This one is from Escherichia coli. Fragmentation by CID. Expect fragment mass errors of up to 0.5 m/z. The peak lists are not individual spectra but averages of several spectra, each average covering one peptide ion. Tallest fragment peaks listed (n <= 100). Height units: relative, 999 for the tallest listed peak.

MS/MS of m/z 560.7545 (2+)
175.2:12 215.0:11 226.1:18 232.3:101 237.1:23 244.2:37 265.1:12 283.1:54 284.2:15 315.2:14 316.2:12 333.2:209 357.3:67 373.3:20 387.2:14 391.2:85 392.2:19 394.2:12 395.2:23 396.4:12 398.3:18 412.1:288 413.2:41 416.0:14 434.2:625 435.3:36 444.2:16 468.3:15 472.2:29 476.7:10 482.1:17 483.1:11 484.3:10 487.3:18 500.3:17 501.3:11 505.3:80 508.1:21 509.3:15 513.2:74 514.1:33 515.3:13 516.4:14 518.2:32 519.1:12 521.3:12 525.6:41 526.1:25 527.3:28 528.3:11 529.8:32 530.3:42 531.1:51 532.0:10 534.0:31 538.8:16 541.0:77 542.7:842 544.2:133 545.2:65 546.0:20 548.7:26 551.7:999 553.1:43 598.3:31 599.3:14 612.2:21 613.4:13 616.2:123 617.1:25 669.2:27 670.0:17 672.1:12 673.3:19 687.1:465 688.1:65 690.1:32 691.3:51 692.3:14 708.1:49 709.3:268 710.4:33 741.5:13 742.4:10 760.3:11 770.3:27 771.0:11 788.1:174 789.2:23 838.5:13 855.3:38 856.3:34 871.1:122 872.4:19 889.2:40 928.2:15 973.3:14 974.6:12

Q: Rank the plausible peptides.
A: Q(pyro)GNEFGATTGR, probability 99%

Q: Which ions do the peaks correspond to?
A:
y2: 232.3
y3: 333.2
y4: 434.2
y7: 709.3
b3: 283.1
b4: 412.1
b6: 616.2
b7: 687.1
b8: 788.1
b9: 889.2
y6-H2O: 544.2
y7-H2O: 691.3
b4-NH3: 395.2
b7-H2O: 669.2
b8-H2O: 770.3
precursor-H2O^2+: 551.7
b4 M+1: 413.2
y4 M+1: 435.3
b6 M+1: 617.1
b7 M+1: 688.1
y7 M+1: 710.4
b8 M+1: 789.2

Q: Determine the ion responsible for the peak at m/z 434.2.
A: m/z 434.2: y4, the last 4 residues (TTGR), charge 1+.

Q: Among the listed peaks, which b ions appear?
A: b3, b4, b6, b7, b8 and b9.

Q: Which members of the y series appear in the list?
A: y2, y3, y4 and y7.